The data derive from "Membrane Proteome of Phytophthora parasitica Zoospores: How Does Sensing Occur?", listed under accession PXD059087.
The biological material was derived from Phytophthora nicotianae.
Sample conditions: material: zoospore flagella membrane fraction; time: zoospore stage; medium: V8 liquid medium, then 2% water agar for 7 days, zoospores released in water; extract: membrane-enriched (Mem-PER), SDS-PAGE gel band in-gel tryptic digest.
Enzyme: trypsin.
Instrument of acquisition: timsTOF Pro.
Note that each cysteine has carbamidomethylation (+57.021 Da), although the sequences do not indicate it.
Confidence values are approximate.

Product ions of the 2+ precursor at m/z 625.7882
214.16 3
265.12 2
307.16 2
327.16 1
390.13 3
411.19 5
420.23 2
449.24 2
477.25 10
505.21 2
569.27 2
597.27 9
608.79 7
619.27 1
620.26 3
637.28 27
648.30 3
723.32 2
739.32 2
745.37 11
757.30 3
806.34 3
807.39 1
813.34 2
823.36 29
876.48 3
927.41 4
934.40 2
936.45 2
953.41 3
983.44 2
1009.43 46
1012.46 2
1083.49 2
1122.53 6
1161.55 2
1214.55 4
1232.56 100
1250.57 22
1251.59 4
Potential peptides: {"QLGEWCGLCK": "very high"}
Error: +2.8 ppm | Explained intensity: 50% | Protein match: 40S ribosomal protein S12 (AM587_10014103, W2GCA4) | Measured neutral mass: 1249.562 Da | Order taken from the database: Q1-L2, G3-E4, L8-K10
Interpreted peaks: 420.23 = y3, 477.25 = y4, 637.28 = y5, 823.36 = y6, 1009.43 = y8, 505.21 = y8 2+, 620.26 = y5-NH3, 806.34 = y6-NH3, 934.40 = y7-H2O, 411.19 = b4-NH3, 597.27 = b5-NH3, 757.30 = b6-NH3, 813.34 = b7-H2O, 927.41 = b8-NH3, 214.16 = a2, 1250.57 = precursor